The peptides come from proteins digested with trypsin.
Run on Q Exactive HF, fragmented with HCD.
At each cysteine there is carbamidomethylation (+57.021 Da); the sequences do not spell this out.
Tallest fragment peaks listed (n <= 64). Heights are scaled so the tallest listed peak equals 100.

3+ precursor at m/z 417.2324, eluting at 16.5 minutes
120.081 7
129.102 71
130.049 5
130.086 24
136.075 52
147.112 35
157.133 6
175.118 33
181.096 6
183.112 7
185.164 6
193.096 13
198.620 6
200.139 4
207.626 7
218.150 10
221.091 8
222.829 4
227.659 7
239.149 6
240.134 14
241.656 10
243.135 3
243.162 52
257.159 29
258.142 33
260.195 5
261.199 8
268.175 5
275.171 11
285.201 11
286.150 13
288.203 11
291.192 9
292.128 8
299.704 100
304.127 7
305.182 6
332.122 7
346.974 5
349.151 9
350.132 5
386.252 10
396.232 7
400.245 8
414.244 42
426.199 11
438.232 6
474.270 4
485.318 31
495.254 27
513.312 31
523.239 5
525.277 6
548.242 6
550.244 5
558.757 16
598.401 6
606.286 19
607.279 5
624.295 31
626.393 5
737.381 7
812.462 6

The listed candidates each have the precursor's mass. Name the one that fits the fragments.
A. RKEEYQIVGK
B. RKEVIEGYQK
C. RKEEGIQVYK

It's B: RKEVIEGYQK. b and y ions with a match: 4 for A, 13 for B and 4 for C.

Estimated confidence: firm, 99%
Peak identities: y1-H2O = 129.102; immonium Y = 136.075; b3 = 414.244; y1 = 147.112; y2-NH3 = 258.142; b4 = 513.312; y5 = 624.295; a4 = 485.318; b4++ = 257.159; y4 = 495.254; y1-NH3 = 130.086; y5-H2O = 606.286; internal-GY-CO = 193.096; y2 = 275.171; b2 = 285.201; a3 = 386.252; internal-GYQ = 349.151; internal-GY = 221.091; internal-YQ = 292.128; y6 = 737.381; internal-EGY-H2O = 332.122; b3-H2O = 396.232; b3++ = 207.626; b3-H2O++ = 198.620; a5 = 598.401; y3 = 438.232; b7 = 812.462; b5 = 626.393; b2-NH3 = 268.175; internal-EGY = 350.132; internal-IE = 243.135